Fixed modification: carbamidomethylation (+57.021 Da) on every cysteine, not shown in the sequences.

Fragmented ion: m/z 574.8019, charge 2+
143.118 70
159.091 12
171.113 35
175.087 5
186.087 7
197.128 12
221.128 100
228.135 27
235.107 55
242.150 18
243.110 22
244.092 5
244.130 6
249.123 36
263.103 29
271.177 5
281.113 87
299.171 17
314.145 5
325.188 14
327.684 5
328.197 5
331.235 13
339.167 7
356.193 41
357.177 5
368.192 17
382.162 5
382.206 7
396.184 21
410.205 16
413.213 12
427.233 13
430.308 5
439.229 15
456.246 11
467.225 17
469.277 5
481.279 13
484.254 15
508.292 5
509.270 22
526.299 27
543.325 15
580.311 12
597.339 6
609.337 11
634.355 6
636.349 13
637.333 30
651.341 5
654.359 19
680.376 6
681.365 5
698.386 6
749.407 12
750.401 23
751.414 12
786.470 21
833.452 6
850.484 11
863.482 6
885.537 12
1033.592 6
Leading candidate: AVGANLQITFD
Assignment confidence: near certain
Alternatives: none
Modified residues: none
Error: +1.7 ppm
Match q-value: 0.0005
Observed mass: 1147.589 Da
Residues whose order the peaks leave open: A1-V2, F10-D11
Assigned peaks:
221.13 int. TF-CO
281.11 y2
143.12 a2
356.19 int. NLQ
249.12 int. TF
171.11 b2
637.33 b7-NH3
263.10 y2-H2O
228.14 b3
526.30 b6
243.11 int. GAN
509.27 b6-NH3
396.18 b5-NH3
654.36 b7
242.15 int. LQ
299.17 b4
427.23 int. ANLQ
636.35 b7-H2O
413.21 b5
850.48 b9-H2O
186.09 int. AN
382.16 y3
271.18 a4
508.29 b6-H2O
469.28 int. NLQI

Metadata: Sample conditions: organism: Bdellovibrio bacteriovorus; material: cells; extract: whole cell extract; method: Q Exactive, HCD, 120 min gradient. The peptides result from digestion with trypsin. The fragmentation method was HCD.